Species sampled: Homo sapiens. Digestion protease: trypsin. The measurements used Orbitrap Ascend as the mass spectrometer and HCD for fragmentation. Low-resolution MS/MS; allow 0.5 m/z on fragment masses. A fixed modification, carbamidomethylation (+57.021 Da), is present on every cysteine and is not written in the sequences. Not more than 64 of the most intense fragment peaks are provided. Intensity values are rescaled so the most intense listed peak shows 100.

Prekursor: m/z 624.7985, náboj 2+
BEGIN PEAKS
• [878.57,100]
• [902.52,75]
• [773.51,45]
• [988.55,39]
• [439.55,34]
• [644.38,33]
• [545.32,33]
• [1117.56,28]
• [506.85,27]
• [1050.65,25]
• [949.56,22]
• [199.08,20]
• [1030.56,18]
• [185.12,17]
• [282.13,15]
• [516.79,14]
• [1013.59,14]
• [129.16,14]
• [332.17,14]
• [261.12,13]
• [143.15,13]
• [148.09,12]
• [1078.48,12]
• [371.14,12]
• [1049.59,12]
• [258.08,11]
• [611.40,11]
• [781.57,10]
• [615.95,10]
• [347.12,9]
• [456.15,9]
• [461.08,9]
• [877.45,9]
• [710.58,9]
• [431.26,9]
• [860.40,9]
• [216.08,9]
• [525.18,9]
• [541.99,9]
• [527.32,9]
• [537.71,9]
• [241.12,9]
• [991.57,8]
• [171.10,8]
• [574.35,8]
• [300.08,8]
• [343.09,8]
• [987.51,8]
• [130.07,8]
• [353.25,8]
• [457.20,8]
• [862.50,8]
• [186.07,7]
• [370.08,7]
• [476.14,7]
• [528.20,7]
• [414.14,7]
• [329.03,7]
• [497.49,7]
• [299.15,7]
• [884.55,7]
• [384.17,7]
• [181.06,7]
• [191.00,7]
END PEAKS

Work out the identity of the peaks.
- y1+, 185.12
- y2+, 332.17
- y3+, 431.26
- y4+, 545.32
- y5+, 644.38
- y6+, 773.51
- y7+, 902.52
- y8+, 1030.56
- y9+, 1117.56
- b3+, 347.12
- b4+, 476.14
- y3-NH3+, 414.14
- y4-H2O+, 527.32
- y7-H2O+, 884.55
- b3-H2O+, 329.03
- a2+, 191.00
- p-H2O++, 615.95

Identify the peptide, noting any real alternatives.
MSQEEVNVFR[+10.0083]
Confidence in the match: high

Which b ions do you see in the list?
b3 and b4.